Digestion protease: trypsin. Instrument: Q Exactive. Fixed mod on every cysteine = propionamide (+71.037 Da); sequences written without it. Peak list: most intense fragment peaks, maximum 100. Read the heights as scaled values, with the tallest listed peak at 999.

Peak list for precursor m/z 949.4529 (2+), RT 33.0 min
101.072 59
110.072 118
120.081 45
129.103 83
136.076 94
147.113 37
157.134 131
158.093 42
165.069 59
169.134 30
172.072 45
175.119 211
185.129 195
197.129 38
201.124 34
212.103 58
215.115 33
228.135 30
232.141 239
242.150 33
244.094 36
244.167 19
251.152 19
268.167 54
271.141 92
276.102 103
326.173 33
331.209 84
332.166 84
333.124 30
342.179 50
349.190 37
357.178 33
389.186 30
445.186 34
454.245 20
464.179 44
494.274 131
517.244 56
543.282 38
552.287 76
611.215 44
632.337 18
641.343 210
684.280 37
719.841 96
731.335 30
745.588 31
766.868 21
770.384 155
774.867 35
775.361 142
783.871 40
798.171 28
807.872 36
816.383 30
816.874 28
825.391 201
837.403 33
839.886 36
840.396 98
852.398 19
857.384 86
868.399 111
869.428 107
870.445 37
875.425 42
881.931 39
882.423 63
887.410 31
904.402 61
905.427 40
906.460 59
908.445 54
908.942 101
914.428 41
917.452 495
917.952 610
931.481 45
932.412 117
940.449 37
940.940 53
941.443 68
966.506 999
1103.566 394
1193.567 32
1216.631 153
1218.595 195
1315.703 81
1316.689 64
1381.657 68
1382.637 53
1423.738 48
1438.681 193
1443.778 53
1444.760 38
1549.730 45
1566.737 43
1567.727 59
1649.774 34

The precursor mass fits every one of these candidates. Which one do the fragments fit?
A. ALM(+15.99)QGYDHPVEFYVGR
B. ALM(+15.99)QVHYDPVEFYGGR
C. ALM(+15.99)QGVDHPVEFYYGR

The answer is A.

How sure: firm, 99%
Labelled peaks: imm Q 101.07 | imm H 110.07 | imm F 120.08 | imm Y 136.08 | a2 157.13 | y1-NH3 158.09 | internal-PV-CO 169.13 | y1 175.12 | b2 185.13 | internal-PV 197.13 | y2-NH3 215.12 | y2 232.14 | b3-CH4SO 268.17 | internal-M(+15.99)Q 276.10 | internal-PVE 326.17 | y3 331.21 | b3 332.17 | internal-M(+15.99)QG 333.12 | internal-LM(+15.99)Q 389.19 | internal-QGYD 464.18 | y4 494.27 | b5 517.24 | y9-H2O++ 543.28 | y9++ 552.29 | y5 641.34 | y12++ 719.84 | b7-CH4SO 731.34 | y6 770.38 | y13-H2O++ 774.87 | y13-NH3++ 775.36 | y13++ 783.87 | y14-CH4SO++ 825.39 | y14++ 857.38 | b8-CH4SO 868.40 | y15-NH3++ 905.43 | prec-CH4SO++ 917.45 | prec-CH4SO++ isotope 917.95 | prec-H2O++ 940.45 | prec-NH3++ 940.94 | prec-NH3++ isotope 941.44 | y8 966.51 | y9 1103.57 | b11-CH4SO 1193.57 | y10 1218.60 | y11 1381.66 | y12 1438.68 | y13 1566.74 | y13 isotope 1567.73 | y14-CH4SO 1649.77